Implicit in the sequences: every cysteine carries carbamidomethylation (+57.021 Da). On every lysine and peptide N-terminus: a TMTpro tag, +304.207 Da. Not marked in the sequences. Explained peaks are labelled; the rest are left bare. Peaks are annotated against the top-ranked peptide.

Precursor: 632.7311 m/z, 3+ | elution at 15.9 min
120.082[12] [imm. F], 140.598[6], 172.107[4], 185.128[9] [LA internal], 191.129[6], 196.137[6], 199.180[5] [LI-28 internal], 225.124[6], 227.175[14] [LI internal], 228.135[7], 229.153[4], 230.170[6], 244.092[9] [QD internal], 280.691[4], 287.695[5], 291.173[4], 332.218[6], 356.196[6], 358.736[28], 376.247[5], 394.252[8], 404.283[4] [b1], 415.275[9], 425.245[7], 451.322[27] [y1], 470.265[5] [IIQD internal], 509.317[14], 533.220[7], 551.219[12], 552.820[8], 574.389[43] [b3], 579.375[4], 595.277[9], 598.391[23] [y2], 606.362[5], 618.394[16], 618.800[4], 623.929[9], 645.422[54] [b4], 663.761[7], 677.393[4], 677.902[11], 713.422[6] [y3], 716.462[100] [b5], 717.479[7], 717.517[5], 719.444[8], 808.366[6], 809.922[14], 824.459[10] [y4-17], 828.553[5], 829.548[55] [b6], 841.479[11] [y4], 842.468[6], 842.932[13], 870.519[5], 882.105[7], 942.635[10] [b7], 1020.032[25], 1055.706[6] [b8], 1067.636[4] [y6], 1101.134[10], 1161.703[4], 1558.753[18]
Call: VGLAALIIQDFK
Match probability: 0.99
Modified residues: only the fixed ones | Molecular formula: C77[13C]14H152N16[15N]4O22 | Explained intensity: 52% | Bond coverage: 10 of 11 | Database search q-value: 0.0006 | Protein: Probable arginine--tRNA ligase, mitochondrial (RARS2, Q5T160) | Order taken from the database: G2-L3

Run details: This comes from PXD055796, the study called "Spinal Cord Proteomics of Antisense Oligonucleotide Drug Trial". Sample organism: Homo sapiens. Recorded for this sample: run type: fraction series; material: spinal cord tissue; extract: high-pH reversed-phase peptide fraction; fraction: 43. The protease used was trypsin. The spectra come from Orbitrap Astral, and fragmentation was by HCD.